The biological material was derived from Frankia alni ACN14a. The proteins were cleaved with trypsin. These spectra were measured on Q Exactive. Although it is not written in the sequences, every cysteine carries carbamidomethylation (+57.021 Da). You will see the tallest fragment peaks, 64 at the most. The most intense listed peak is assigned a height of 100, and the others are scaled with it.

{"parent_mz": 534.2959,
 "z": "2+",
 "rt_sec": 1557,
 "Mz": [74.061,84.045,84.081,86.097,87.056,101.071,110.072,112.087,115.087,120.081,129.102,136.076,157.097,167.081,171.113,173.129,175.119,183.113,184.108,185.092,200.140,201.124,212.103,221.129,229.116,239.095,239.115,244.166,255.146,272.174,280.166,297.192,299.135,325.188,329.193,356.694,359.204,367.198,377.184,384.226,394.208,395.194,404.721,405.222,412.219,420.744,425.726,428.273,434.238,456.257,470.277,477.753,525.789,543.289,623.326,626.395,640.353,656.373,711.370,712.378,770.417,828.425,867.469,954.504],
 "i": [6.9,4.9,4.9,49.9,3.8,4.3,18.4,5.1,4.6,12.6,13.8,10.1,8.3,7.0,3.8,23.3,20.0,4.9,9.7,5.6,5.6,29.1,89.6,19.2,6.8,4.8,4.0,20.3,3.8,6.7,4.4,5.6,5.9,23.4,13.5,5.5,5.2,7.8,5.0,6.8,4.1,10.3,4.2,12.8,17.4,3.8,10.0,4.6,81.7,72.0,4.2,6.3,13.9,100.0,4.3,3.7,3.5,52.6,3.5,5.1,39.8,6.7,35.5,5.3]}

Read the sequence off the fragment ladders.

A neutral mass of 1066.577 Da follows from the precursor at m/z 534.2959 with charge 2+.

y ladder, read from the C-terminal end, beginning with water plus a proton (19.018):
y1 175.119: +156.101 = R
y2 272.174: +97.055 = P
y3 359.204: +87.030 = S
y4 456.257: +97.053 = P
y5 543.289: +87.032 = S
y6 656.373: +113.084 = L/I
y7 770.417: +114.044 = N
y8 867.469: +97.052 = P
y9 954.504: +87.035 = S
From the last y ion up to MH+: 113.08 = L/I

Reading from the N-terminal end, the b series starts at a proton (1.007):
b2 201.124: +200.117 = a gap that may be L/I + S, or T + V (this step gives no order)
b4 412.219: +211.095 = a gap that may be N + P (this step gives no order)

Sequence matched: ISPNISPSPR (theoretical mass 1066.577 Da). Caveat: nothing in these steps tells L from I.

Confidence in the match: high, 99%
Assignments:
175.119	y1
272.174	y2
359.204	y3
456.257	y4
543.289	y5
656.373	y6
770.417	y7
867.469	y8
434.238	y8++
954.504	y9
477.753	y9++
201.124	b2
412.219	b4
255.146	y2-NH3
425.726	y8-NH3++
183.113	b2-H2O
280.166	b3-H2O
394.208	b4-H2O
395.194	b4-NH3
173.129	a2
384.226	a4
157.097	int(SP-CO)
167.081	int(SP-H2O)
184.108	int(PN-CO)
185.092	int(SP)
212.103	int(PN)
299.135	int(SPN)
325.188	int(PNI)
86.097	immonium L/I
87.056	immonium N
112.087	immonium R-NH3